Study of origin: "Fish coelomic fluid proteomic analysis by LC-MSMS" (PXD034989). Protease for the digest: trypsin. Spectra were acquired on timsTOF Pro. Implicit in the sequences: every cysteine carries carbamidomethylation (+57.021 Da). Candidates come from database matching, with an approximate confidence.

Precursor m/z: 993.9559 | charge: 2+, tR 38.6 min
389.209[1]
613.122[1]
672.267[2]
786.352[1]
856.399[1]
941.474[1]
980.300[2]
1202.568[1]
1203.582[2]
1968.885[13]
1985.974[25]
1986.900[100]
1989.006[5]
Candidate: EFEEHLAQQEEDLNQK (high, 90%)
Mods: none
Formula: C84H127N23O33
Calculated monoisotopic mass: 1985.8967 Da
Error: +0.3 ppm
Bonds covered: 4 of 15
Order taken from the database: E1-H5, Q8-L13, N14-K16
Annotation:
389.209[1] = y3
613.122[1] = ?
672.267[2] = b5
786.352[1] = ?
856.399[1] = b7
941.474[1] = ?
980.300[2] = ?
1202.568[1] = y10
1203.582[2] = ?
1968.885[13] = ?
1985.974[25] = ?
1986.900[100] = parent
1989.006[5] = ?